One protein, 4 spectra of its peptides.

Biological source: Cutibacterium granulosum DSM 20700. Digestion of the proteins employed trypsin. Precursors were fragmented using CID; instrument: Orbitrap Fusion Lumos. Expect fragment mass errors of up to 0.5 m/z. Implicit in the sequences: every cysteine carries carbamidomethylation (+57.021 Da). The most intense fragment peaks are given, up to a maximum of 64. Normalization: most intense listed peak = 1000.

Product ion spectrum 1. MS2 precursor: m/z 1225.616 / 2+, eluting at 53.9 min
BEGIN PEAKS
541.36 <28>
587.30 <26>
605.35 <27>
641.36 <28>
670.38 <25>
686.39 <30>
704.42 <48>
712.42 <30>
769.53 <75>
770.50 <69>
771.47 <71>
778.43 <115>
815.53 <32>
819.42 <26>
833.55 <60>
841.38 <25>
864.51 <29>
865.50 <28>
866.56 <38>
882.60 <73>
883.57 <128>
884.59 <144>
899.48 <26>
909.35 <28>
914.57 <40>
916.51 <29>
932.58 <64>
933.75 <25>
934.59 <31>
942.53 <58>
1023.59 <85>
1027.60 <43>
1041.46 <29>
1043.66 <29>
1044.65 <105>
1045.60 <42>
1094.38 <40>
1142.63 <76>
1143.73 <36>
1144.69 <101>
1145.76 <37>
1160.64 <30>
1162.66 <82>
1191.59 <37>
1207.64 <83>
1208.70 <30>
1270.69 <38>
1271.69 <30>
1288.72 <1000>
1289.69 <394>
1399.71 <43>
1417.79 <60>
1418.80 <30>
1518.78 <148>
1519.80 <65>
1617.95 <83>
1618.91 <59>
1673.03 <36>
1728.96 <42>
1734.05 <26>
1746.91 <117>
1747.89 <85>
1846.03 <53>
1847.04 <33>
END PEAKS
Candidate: YTGGILVEVTEPPAGGMPYKQDK
Estimated confidence: firm, 99%
Also possible: none in contention
What each peak is:
y6	778.43
y9	1023.59
y11	1191.59
y12	1288.72
y13	1417.79
y14	1518.78
y15	1617.95
y16	1746.91
y17	1846.03
b6	605.35
b7	704.42
b8	833.55
b9	932.58
b11	1162.66
b17	1673.03
y12-H2O	1270.69
y13-H2O	1399.71
y16-H2O	1728.96
b7-H2O	686.39
b8-H2O	815.53
b9-H2O	914.57
b11-H2O	1144.69
b9 iso1	933.75
b11-H2O iso1	1145.76
y12 iso1	1289.69
y13 iso1	1418.80
y14 iso1	1519.80
y15 iso1	1618.91
y16 iso1	1747.89
y17 iso1	1847.04

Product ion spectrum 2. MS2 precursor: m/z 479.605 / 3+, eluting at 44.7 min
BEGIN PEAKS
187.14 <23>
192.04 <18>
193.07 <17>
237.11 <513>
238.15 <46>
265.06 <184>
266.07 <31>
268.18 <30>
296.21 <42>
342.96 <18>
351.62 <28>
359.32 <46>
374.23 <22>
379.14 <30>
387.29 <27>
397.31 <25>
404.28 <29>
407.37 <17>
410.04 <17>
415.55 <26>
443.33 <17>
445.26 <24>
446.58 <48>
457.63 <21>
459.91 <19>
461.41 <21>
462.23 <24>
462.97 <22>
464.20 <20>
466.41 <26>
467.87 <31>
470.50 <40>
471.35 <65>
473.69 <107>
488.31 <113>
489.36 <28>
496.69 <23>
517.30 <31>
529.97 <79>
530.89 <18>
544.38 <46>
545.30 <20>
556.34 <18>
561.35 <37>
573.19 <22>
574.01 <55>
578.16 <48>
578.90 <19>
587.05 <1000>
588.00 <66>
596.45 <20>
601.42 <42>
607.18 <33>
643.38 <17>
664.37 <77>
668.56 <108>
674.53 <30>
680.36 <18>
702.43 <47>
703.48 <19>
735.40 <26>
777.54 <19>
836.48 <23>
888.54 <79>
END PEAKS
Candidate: TYNLDKTIEVLK
Estimated confidence: firm, 99%
Also possible: none in contention
What each peak is:
y4	488.31
y5	601.42
y6	702.43
y9 2+	529.97
y10 2+	587.05
y11 2+	668.56
b2	265.06
b3	379.14
b5	607.18
b6	735.40
b7	836.48
a2	237.11
y4 iso1	489.36
y6 iso1	703.48

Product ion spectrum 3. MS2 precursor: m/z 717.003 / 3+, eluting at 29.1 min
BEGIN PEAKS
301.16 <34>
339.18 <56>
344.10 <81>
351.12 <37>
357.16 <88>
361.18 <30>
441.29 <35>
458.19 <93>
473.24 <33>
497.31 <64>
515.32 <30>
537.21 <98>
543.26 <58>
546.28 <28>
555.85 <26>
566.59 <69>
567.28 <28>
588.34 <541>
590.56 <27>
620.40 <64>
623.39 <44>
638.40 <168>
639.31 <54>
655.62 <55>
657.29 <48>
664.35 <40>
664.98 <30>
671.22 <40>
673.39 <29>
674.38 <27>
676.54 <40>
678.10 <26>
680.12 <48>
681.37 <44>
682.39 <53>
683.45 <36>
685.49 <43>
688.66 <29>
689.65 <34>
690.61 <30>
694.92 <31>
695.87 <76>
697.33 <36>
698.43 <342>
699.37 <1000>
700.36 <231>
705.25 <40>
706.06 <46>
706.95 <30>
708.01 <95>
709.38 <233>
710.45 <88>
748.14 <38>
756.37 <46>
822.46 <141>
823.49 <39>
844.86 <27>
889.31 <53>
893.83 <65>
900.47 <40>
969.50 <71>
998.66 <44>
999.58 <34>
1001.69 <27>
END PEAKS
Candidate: EKNEGHGVEEAM[+15.9949]IATGEFGK
Estimated confidence: firm, 99%
Also possible: none in contention
What each peak is:
y5	537.21
y6	638.40
y7	709.38
y8	822.46
y9	969.50
y13 2+	699.37
b12 2+	664.35
b14 2+	756.37
a3	344.10
y6 iso1	639.31
y7 iso1	710.45
y8 iso1	823.49

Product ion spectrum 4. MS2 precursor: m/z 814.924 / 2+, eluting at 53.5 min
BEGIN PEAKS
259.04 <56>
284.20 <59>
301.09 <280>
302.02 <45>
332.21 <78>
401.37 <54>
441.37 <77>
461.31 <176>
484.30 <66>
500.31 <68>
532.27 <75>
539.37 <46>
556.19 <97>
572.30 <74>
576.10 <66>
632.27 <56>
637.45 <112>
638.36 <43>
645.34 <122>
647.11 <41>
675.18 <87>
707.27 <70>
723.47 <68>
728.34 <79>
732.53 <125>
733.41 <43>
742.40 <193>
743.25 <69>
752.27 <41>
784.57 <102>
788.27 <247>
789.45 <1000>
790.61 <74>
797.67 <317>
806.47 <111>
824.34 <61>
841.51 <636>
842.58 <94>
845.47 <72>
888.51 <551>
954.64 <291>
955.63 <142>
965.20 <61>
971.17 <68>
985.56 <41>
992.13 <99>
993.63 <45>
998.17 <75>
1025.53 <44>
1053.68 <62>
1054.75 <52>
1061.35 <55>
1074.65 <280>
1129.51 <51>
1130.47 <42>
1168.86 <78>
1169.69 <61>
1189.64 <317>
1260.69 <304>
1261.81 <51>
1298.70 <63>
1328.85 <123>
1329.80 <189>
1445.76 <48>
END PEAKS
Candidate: YHCDVLGFHVLLR
Estimated confidence: firm, 99%
Also possible: none in contention
What each peak is:
y3	401.37
y4	500.31
y5	637.45
y6	784.57
y7	841.51
y8	954.64
y9	1053.68
y10	1168.86
y11	1328.85
b2	301.09
b3	461.31
b5	675.18
b6	788.27
b7	845.47
b9	1129.51
y5 iso1	638.36
y7 iso1	842.58
y8 iso1	955.63
y9 iso1	1054.75
b9 iso1	1130.47
y10 iso1	1169.69

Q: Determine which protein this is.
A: Methylmalonyl-CoA epimerase (H641_01898, U1FEA6).

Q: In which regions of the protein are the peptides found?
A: YHCDVLGFHVLLR (28-40), EKNEGHGVEEAMIATGEFGK (41-60), TYNLDKTIEVLK (95-106), YTGGILVEVTEPPAGGMPYKQDK (132-154).

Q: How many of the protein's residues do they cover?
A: They cover 44% of the protein, 68 of its 154 residues.